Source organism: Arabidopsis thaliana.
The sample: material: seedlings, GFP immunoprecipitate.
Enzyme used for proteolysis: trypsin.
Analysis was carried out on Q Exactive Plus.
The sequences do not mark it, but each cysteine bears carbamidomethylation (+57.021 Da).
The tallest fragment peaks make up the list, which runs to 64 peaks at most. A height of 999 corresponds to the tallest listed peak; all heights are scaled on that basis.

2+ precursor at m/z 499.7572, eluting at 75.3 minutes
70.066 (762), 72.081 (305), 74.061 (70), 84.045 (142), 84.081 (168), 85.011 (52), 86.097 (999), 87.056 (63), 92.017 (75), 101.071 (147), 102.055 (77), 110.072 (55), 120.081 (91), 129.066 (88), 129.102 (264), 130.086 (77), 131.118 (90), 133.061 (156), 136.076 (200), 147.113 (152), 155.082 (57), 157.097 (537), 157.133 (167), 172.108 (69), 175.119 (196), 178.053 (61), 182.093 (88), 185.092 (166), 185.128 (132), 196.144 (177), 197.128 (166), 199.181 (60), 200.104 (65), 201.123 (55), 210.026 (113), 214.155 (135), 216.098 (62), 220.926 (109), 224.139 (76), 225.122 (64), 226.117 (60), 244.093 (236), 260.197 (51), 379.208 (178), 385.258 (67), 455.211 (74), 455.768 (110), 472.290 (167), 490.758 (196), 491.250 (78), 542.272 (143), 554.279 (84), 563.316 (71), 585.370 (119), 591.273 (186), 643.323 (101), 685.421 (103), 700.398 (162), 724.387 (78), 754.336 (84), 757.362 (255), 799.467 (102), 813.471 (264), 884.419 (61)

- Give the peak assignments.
  y1 at 175.119 | y3 at 379.208 | y4 at 542.272 | y5 at 643.323 | y6 at 757.362 | b2-H2O at 224.139 | b2-NH3 at 225.122 | a1 at 101.071 | a2 at 214.155 | imm(T) at 74.061 | imm(Q-NH3) at 84.045 | imm(L/I) at 86.097 | imm(N) at 87.056 | imm(F) at 120.081 | imm(Y) at 136.076

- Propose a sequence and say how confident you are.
  1. QLNTYGFR (near certain, 99%)
Probably co-isolated: QAVDISPLR (2+, m/z 499.78): b2 at 200.104 | y3 at 385.258 | y4 at 472.290 | y5 at 585.370 | y6 at 700.398 | y7 at 799.467